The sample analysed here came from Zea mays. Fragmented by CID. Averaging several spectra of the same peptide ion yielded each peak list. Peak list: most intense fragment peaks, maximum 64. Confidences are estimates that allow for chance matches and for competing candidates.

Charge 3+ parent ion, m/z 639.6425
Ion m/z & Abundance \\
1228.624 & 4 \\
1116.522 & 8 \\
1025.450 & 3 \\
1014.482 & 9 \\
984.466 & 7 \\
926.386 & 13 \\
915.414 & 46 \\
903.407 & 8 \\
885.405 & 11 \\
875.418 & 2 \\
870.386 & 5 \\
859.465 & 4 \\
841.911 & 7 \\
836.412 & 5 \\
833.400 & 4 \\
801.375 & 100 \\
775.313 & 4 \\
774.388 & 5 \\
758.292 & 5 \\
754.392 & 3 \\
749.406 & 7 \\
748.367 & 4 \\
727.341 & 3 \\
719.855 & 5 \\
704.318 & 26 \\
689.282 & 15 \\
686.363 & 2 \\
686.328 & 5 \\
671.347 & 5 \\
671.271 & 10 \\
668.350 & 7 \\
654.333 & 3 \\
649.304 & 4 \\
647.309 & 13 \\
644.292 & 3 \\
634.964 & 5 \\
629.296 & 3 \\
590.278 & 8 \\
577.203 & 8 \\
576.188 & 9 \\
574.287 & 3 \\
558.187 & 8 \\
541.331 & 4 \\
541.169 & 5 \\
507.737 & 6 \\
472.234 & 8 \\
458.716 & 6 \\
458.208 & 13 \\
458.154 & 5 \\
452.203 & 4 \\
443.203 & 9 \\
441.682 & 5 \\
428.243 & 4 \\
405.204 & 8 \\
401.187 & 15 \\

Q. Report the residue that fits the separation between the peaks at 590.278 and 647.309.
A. Delta = 57.031; match: glycine (G) (residue mass 57.021).

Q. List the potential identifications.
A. GC(cam)DGSVLLTVNPGGGQTER (0.99)

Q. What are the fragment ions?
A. y3 +TER 405.204, y5 +GQ 590.278, y6 +G 647.309, y7 +G 704.318, y8 +P 801.375, y8²⁺ 401.187, y9 +N 915.414, y9²⁺ 458.208, y10 +V 1014.482, y10²⁺ 507.737, y12 +LT 1228.624, y13²⁺ +L 671.347, b6 576.188, b7 +L 689.282, b9 +LT 903.407, b11 +VN 1116.522, y6-H2O 629.296, y17-NH3²⁺ 841.911, b6-H2O 558.187, b7-H2O 671.271, b9-H2O 885.405, b10-H2O 984.466, a9 875.418, int. LTVN 428.243, y9²⁺+i 458.716